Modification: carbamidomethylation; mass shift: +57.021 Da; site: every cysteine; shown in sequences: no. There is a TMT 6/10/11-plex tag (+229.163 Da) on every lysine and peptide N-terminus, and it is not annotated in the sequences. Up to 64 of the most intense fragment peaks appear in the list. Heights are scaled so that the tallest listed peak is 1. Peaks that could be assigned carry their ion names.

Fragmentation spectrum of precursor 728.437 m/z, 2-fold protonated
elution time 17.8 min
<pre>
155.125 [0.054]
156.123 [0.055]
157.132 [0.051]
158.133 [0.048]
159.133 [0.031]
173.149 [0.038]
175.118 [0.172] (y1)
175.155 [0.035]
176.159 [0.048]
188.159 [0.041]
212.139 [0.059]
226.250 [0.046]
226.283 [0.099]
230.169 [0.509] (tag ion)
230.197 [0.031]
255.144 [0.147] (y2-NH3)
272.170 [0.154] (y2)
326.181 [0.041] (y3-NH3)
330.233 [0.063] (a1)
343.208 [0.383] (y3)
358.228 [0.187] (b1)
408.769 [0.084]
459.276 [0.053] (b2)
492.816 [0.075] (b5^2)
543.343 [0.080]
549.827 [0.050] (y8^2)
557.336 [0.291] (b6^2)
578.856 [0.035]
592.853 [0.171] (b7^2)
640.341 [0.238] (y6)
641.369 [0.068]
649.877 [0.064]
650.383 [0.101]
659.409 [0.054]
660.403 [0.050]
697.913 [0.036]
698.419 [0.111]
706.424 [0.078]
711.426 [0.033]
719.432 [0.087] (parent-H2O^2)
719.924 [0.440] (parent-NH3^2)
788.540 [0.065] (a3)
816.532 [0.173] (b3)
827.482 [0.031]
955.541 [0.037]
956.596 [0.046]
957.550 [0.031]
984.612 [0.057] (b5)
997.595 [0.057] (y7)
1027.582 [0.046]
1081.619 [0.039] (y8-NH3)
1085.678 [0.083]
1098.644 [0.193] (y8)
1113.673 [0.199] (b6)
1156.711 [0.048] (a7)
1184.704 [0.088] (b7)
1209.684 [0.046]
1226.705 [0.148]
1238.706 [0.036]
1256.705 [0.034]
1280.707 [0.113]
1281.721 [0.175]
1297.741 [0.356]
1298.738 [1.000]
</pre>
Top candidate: QTKPAEAPR [99%]
Monoisotopic mass: 1454.8611 Da; Explained intensity: 52%; Backbone bonds with an ion: 7 of 8; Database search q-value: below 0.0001; Taxon: Homo sapiens; Neutral mass: 1454.859 Da; Residues whose order the peaks leave open: P4-A5

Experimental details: The biological source of the sample is Homo sapiens. Recorded for this sample: strain: SaOS-2; material: osteosarcoma cells; tmt mix: MST4 overexpression and empty vector control, three replicates each. Proteolytic enzyme: trypsin. The measurements used Orbitrap Fusion as the mass spectrometer and HCD for fragmentation.